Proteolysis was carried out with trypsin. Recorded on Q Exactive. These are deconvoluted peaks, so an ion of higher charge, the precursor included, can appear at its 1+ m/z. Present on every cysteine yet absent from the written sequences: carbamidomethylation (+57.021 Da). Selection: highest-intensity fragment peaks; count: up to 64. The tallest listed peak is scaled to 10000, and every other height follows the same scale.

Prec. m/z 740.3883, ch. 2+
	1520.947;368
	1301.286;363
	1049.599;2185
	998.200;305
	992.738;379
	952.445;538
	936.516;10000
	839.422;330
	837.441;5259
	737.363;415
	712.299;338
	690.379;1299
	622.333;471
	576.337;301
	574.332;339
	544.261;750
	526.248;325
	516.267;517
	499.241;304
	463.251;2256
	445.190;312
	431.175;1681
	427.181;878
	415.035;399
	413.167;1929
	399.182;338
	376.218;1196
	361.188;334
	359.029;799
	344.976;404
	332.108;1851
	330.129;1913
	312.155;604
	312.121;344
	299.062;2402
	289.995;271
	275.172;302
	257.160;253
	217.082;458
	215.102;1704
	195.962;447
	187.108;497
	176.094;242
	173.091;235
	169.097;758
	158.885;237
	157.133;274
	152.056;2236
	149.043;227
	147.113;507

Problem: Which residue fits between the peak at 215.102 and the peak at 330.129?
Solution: Difference 115.027, in line with aspartate (D) (residue mass 115.027).

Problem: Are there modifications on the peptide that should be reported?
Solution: Yes, it carries deamidation on N2.

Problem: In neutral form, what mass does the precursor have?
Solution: 1478.762 Da, the result of (m/z minus 1.00728) times 2.

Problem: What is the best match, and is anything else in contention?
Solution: VN[Deamidated]DTIVFNISTQK
Match confidence: 0.98

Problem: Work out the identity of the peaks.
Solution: 147.11 -> y1; 187.11 -> a2; 215.10 -> b2; 217.08 -> internal DT; 257.16 -> y2-H2O; 275.17 -> y2; 312.12 -> b3-H2O; 330.13 -> b3; 332.11 -> internal N[Deamidated]DT; 361.19 -> internal VFN; 376.22 -> y3; 413.17 -> b4-H2O; 431.18 -> b4; 445.19 -> internal N[Deamidated]DTI; 463.25 -> y4; 516.27 -> a5; 526.25 -> b5-H2O; 544.26 -> b5; 576.34 -> y5; 690.38 -> y6; 837.44 -> y7; 936.52 -> y8; 1049.60 -> y9

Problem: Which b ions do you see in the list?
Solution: b2, b3, b4 and b5.

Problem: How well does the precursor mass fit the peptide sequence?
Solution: The deviation from the calculated m/z of 740.3881 is +0.3 ppm.